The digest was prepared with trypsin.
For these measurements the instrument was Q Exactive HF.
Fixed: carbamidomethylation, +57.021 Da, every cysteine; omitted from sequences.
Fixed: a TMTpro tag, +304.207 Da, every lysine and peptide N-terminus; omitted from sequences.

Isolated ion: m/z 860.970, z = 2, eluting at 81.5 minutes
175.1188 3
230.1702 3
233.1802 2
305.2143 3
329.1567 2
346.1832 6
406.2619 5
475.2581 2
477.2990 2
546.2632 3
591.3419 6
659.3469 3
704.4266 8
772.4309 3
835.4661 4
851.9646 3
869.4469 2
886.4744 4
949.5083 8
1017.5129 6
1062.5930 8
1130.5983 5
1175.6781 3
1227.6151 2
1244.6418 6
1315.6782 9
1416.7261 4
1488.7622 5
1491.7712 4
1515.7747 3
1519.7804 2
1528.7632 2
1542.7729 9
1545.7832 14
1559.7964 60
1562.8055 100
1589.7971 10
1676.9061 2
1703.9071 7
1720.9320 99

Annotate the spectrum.
175.12 y1 +R; 346.18 y3 +NG; 546.26 y5 +AE; 659.35 y6 +L; 772.43 y7 +L; 886.47 y8 +N; 1017.51 y9 +M; 1130.60 y10 +L; 1244.64 y11 +N; 1315.68 y12 +A; 406.26 b1 +T; 477.30 b2 +A; 591.34 b3 +N; 704.43 b4 +L; 835.47 b5 +M; 949.51 b6 +N; 1062.59 b7 +L; 1175.68 b8 +L; 329.16 y3-NH3; 869.45 y8-NH3; 1227.62 y11-NH3; 851.96 parent-H2O^2; 1720.93 parent; 305.21 intact tag

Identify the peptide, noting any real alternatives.
TANLMNLLAENGR
Estimated probability: 99%

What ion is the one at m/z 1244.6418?
That peak, m/z 1244.6418, is y11: the last 11 residues (NLMNLLAENGR), charge 1+.